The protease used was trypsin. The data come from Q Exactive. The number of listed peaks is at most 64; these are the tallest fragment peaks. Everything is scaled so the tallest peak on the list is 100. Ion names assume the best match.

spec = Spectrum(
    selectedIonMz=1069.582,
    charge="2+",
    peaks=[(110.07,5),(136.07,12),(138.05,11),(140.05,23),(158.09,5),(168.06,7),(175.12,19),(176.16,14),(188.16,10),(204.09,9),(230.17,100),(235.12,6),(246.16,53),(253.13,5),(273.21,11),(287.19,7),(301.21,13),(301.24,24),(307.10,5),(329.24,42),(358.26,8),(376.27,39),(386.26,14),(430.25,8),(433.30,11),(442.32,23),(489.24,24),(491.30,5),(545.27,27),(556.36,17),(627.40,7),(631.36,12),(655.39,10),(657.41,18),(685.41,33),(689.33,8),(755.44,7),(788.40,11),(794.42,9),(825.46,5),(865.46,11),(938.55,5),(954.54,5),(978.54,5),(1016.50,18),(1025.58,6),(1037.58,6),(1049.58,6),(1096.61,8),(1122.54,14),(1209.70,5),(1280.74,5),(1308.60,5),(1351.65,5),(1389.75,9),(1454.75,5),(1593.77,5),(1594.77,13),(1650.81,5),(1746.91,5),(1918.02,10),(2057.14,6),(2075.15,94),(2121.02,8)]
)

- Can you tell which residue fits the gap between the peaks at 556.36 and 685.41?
  Measured gap 129.05 versus residue mass 129.04: a match to glutamate (E).

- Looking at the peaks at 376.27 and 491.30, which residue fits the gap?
  Delta = 115.03; match: aspartate (D) (residue mass 115.03).

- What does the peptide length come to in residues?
  The peptide is 16 residues long.

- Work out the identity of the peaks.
  immonium Y	136.07
whole tag	230.17
a1	301.24
b1	329.24
y1-H2O	358.26
y1	376.27
b2	442.32
y2	491.30
b3	556.36
y4-CH4SO	631.36
a4	657.41
b4	685.41
y5-CH4SO	794.42
y6-CH4SO	865.46
b7	954.54
y7-CH4SO	978.54
b8	1025.58
precursor-CH4SO 2+	1037.58
y8-CH4SO	1049.58
b9	1096.61
b10	1209.70
b11	1280.74
y12-CH4SO	1389.75

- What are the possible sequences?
  (tmt)-VINEPTAAALAYGM(ox)DK(tmt) (confidence 99%)

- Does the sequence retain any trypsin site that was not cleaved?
  It has none.

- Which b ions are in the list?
  b1, b2, b3, b4, b7, b8, b9, b10 and b11.